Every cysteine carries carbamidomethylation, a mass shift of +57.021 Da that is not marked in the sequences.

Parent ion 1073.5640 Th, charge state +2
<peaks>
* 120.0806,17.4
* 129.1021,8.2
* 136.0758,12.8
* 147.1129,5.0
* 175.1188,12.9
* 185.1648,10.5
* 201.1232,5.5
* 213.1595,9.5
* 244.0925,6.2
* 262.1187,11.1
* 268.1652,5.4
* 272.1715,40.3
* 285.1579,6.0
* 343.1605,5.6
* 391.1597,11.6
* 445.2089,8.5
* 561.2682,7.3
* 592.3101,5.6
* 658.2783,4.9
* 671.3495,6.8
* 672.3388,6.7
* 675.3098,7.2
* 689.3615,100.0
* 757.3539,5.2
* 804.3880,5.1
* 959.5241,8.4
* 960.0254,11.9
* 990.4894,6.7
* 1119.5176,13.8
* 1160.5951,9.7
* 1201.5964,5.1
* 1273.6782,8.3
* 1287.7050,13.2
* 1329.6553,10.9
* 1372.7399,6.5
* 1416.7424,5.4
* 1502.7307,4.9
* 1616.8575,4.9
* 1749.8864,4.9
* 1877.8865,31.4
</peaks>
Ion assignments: 147.1129 -> y1 +K; 592.3101 -> y5; 689.3615 -> y6 +P; 804.3880 -> y7 +D; 990.4894 -> y9 +SV; 1160.5951 -> y11 +GI; 1273.6782 -> y12 +L; 1372.7399 -> y13 +V; 262.1187 -> b2 +FN; 391.1597 -> b3 +E; 675.3098 -> b6 +VNA; 129.1021 -> y1-H2O; 671.3495 -> y6-H2O; 672.3388 -> y6-NH3; 658.2783 -> b6-NH3; 757.3539 -> b7-NH3; 185.1648 -> int(VL-CO); 201.1232 -> int(IS); 213.1595 -> int(VL); 244.0925 -> int(NE); 285.1579 -> int(VNA); 343.1605 -> int(NEV); 120.0806 -> imm F
Match: FNEVNAVVLGISVDPPFSNK, moderate, 70% or FNEVNAVVIGISVDPPFSNK, very weak, 25%
Observed mass: 2145.113 Da

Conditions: The sample: organism: Metallosphaera javensis; material: whole cells; treatment: none (host monoculture). The digestion used trypsin. How were the spectra acquired? On Orbitrap Exploris 480, using HCD.